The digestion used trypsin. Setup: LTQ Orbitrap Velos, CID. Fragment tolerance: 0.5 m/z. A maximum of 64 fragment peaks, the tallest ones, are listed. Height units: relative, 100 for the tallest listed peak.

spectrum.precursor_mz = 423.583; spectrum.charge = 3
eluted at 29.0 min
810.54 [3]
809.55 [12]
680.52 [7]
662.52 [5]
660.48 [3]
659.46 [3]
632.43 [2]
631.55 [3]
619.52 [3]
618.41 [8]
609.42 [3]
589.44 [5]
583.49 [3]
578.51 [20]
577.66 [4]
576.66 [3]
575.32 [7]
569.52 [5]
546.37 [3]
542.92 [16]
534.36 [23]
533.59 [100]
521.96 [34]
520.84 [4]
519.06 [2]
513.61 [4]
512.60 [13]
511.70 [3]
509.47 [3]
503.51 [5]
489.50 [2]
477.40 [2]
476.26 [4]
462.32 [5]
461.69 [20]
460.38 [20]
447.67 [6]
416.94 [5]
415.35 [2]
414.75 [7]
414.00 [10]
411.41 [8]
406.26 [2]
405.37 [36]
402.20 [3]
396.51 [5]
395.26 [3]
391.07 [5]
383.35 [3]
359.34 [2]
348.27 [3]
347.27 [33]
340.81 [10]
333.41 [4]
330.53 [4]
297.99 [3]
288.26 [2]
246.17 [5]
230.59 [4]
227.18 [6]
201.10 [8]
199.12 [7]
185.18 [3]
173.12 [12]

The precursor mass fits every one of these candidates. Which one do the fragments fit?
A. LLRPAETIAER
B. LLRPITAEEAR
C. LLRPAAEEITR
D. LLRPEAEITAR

Option D. The counts of b and y ions that match are 11 for A, 11 for B, 6 for C and 19 for D.

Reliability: confident, 99%
Assigned peaks:
| m/z | ion |
|---|---|
| 246.17 | y2 +AR |
| 347.27 | y3 +T |
| 460.38 | y4 +I |
| 589.44 | y5 +E |
| 660.48 | y6 +A |
| 395.26 | y7++ +E |
| 521.96 | y9++ +RP |
| 578.51 | y10++ +L |
| 227.18 | b2 +LL |
| 383.35 | b3 +R |
| 609.42 | b5 +PE |
| 680.52 | b6 +A |
| 340.81 | b6++ |
| 809.55 | b7 +E |
| 405.37 | b7++ |
| 461.69 | b8++ +I |
| 512.60 | b9++ +T |
| 662.52 | b6-H2O |
| 810.54 | b7 M+1 |